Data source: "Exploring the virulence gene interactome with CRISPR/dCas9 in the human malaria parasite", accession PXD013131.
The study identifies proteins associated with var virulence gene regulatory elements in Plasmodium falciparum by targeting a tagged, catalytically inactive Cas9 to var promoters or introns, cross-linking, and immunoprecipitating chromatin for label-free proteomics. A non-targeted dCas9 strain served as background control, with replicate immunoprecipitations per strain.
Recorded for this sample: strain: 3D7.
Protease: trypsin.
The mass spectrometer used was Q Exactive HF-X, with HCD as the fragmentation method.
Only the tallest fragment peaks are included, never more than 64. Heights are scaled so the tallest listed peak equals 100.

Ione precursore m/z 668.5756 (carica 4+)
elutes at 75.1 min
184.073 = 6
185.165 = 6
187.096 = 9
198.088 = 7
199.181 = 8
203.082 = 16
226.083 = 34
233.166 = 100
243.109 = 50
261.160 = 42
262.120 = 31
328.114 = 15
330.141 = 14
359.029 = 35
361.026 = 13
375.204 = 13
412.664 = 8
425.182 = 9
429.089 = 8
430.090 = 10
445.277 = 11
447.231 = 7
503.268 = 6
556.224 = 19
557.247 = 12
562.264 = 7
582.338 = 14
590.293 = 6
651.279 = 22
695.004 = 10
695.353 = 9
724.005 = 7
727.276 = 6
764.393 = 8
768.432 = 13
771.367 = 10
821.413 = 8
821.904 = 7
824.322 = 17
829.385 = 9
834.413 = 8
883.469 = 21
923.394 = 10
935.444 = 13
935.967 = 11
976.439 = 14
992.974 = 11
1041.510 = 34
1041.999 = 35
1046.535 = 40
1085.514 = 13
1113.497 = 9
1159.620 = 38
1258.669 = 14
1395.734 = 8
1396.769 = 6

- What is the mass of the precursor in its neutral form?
  2670.273 Da, the result of (m/z minus 1.00728) times 4.

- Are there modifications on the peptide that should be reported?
  No reportable modification.

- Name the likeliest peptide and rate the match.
  IFNQSPDDLDMHVIYDVSHNIAK (99%)

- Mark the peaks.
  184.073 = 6 ?
185.165 = 6 ?
187.096 = 9 ?
198.088 = 7 ?
199.181 = 8 ?
203.082 = 16 ?
226.083 = 34 ?
233.166 = 100 a2
243.109 = 50 int(NQ)
261.160 = 42 b2
262.120 = 31 int(FN)
328.114 = 15 int(PDD)
330.141 = 14 int(NQS)
359.029 = 35 ?
361.026 = 13 ?
375.204 = 13 b3
412.664 = 8 ?
425.182 = 9 ?
429.089 = 8 ?
430.090 = 10 ?
445.277 = 11 y4
447.231 = 7 ?
503.268 = 6 b4
556.224 = 19 int(PDDLD)
557.247 = 12 ?
562.264 = 7 ?
582.338 = 14 y5
590.293 = 6 b5
651.279 = 22 ?
695.004 = 10 ?
695.353 = 9 ?
724.005 = 7 ?
727.276 = 6 ?
764.393 = 8 ?
768.432 = 13 y7
771.367 = 10 ?
821.413 = 8 y14^2+
821.904 = 7 ?
824.322 = 17 ?
829.385 = 9 ?
834.413 = 8 ?
883.469 = 21 y8
923.394 = 10 ?
935.444 = 13 y16^2+
935.967 = 11 ?
976.439 = 14 ?
992.974 = 11 y17^2+
1041.510 = 34 y18^2+
1041.999 = 35 ?
1046.535 = 40 y9
1085.514 = 13 ?
1113.497 = 9 ?
1159.620 = 38 y10
1258.669 = 14 y11
1395.734 = 8 y12
1396.769 = 6 ?

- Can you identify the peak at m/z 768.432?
  That's y7 at m/z 768.432, in other words the last 7 residues (VSHNIAK), charge 1+.

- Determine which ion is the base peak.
  Peak at m/z 233.166, assigned a2: the first 2 residues (IF), charge 1+, minus CO.